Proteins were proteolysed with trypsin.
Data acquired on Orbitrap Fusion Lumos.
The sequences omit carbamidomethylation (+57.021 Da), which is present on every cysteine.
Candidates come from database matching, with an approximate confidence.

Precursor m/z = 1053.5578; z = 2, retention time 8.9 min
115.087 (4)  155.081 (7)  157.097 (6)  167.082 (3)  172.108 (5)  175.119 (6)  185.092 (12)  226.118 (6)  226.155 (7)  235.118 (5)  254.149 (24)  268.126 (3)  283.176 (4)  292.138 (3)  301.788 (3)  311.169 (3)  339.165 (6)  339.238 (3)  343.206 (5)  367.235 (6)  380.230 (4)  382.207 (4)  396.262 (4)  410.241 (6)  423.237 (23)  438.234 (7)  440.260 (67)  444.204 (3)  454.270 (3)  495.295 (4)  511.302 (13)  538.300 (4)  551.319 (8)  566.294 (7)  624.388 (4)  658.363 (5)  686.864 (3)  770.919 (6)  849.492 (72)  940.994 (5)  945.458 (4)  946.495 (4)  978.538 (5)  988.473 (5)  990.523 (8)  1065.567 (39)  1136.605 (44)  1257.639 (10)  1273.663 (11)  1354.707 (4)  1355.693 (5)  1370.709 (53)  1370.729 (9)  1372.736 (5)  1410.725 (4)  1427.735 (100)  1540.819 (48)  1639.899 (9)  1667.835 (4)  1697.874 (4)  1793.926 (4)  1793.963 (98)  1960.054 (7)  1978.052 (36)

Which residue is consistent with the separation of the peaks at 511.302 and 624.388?
Gap 113.086: leucine or isoleucine (L/I), residue mass 113.084.

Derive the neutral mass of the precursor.
Result 2105.101 Da; calc: (m/z − 1.00728) × 2.

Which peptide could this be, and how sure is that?
GAPSPGVLGPHASEPQLAPPAR
Confidence: 99%
Close rivals: none found

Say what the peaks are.
175.119 y_1
343.206 y_3
440.260 y_4
511.302 y_5
624.388 y_6
849.492 y_8
978.538 y_9
1065.567 y_10
1136.605 y_11
1273.663 y_12
1370.709 y_13
1427.735 y_14
1540.819 y_15
770.919 y_15^2
1639.899 y_16
1793.963 y_18
940.994 y_19^2
1978.052 y_20
226.118 b_3
566.294 b_7
1257.639 b_14
423.237 y_4-NH3
1410.725 y_14-NH3
1960.054 y_20-H2O
538.300 a_7
155.081 int PG
157.097 int GV
167.082 int PS-H2O
185.092 int PS
235.118 int PH
254.149 int PGV
292.138 int GPH
339.165 int PSPG
367.235 int PGVL
410.241 int PQLA
438.234 int PSPGV
551.319 int PSPGVL

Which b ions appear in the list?
b3, b7 and b14.

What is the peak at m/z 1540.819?
At m/z 1540.819 the ion is y_15, which denotes the last 15 residues (LGPHASEPQLAPPAR), charge 1+.

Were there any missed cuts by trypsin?
No, none.

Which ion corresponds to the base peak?
Peak m/z 1427.735 -> y_14: the last 14 residues (GPHASEPQLAPPAR), charge 1+.